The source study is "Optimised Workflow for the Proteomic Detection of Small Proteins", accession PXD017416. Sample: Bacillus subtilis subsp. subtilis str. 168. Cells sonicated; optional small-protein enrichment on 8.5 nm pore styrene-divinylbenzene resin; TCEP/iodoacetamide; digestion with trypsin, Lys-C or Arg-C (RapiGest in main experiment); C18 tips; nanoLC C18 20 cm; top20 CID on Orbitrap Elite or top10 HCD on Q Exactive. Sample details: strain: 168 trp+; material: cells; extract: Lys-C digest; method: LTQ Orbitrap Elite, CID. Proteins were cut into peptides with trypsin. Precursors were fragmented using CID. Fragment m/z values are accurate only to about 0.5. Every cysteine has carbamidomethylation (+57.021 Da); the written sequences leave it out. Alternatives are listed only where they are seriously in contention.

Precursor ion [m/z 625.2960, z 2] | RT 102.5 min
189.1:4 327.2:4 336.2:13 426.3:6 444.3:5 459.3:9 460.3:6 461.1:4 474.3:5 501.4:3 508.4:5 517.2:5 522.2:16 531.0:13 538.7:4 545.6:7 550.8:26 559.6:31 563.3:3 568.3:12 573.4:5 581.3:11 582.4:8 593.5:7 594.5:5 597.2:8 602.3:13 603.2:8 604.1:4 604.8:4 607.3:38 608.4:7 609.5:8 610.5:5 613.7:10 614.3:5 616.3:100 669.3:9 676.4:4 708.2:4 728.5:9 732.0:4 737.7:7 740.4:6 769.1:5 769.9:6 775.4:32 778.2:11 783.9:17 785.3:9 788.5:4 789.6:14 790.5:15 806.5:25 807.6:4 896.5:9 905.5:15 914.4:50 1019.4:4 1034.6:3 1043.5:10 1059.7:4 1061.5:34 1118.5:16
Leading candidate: GGTEVHFGEFGI
Reliability: 0.99
Alternative assignments: -
Modifications: none; Theoretical neutral mass: 1248.5775 Da; Precursor mass error: -0.0 ppm; Protein match: Large ribosomal subunit protein uL16 (rplP, P14577); Protein positions: 23-34; Species: Bacillus subtilis; Order not shown by the fragments: none
Identified fragments: 189.1 y2 | 327.2 b4-H2O | 336.2 y3 | 426.3 b5-H2O | 444.3 b5 | 522.2 y5 | 559.6 y10-H2O++ or b11++ | 563.3 b6-H2O | 568.3 y10++ | 581.3 b6 | 616.3 precursor-H2O++ | 669.3 y6 | 785.3 b8 | 788.5 y7-H2O | 806.5 y7 | 807.6 y7 13C | 896.5 b9-H2O | 905.5 y8 | 914.4 b9 | 1034.6 y9 | 1043.5 b10-H2O | 1061.5 b10 | 1118.5 b11